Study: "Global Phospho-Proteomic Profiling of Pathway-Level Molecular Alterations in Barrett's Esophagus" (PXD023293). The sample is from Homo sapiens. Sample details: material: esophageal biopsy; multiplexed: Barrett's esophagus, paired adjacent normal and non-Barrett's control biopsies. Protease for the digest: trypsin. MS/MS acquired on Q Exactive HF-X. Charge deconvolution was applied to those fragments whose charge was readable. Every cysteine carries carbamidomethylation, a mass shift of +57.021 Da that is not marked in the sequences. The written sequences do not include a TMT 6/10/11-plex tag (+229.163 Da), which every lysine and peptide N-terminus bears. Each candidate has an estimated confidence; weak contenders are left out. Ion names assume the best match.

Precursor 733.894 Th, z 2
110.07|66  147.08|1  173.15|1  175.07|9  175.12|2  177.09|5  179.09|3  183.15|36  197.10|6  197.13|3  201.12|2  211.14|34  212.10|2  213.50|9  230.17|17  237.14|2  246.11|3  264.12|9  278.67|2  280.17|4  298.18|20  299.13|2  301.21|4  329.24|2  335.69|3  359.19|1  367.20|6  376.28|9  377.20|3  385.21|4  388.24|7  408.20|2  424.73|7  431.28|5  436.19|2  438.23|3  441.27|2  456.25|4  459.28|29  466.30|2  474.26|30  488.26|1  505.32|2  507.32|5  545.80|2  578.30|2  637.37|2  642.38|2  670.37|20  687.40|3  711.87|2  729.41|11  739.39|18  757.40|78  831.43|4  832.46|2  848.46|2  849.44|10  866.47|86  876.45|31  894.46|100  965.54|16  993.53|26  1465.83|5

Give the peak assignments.
  894.46 b7
  866.47 a7
  757.40 b6
  110.07 H immonium
  183.15 internal PL-CO
  211.14 internal PL
  876.45 b7-H2O
  474.26 y5
  459.28 b3
  993.53 b8
  298.18 internal PLS
  670.37 b5
  739.39 b6-H2O
  230.17 cleaved tag
  965.54 a8
  729.41 a6
  264.12 y3
  175.07 internal SS
  388.24 b2
  431.28 a3
  177.09 y2
  456.25 y5-H2O
  301.21 b1
  280.17 internal PLS-H2O
  385.21 internal PLSS
  246.11 y3-H2O
  377.20 y4
  197.13 internal VP
  436.19 internal PNSH
  201.12 internal LS
  212.10 internal PN
  441.27 b3-H2O
  642.38 a5
  545.80 b9²⁺
  237.14 internal HV
  299.13 internal PNS
  488.26 b8-H2O²⁺
  147.08 internal SS-CO
  359.19 y4-H2O

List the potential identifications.
ASAPNSHVPLSSA [99%]

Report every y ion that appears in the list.
y2, y3, y4 and y5.

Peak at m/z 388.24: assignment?
At m/z 388.24 the ion is b2, which denotes the first 2 residues (AS), charge 1+.